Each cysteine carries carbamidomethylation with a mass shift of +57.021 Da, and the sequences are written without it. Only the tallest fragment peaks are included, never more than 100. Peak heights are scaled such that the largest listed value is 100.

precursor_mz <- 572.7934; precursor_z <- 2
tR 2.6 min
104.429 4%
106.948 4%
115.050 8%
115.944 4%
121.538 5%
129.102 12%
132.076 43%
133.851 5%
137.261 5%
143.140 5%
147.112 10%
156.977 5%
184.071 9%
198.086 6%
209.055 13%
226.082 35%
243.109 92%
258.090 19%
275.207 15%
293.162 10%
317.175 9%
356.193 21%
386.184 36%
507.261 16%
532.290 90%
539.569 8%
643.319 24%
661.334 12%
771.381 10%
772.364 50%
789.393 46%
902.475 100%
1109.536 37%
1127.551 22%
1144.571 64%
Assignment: NQIQEPCKK (prob. 99%)
Formula: C47H81N15O16S | Monoisotopic mass: 1143.5706 Da | Precursor mass error: +1.4 ppm | Matched intensity: 77% | Order taken from the database: N1-Q2, P6-C7
Assignments:
147.112  y1
275.207  y2
532.290  y4
661.334  y5
789.393  y6
902.475  y7
243.109  b2
356.193  b3
129.102  y1-H2O
643.319  y5-H2O
771.381  y6-H2O
772.364  y6-NH3
507.261  y8-NH3 2+
226.082  b2-NH3
1144.571  prec
258.090  int PC
386.184  int PCK

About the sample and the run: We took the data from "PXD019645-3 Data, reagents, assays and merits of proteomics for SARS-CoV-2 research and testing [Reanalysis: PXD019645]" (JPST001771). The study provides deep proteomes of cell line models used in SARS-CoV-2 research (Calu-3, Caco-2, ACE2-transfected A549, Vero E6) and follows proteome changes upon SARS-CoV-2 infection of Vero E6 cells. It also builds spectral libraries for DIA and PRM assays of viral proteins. The protein sample was treated with trypsin for digestion. Instrument: Orbitrap Fusion Lumos.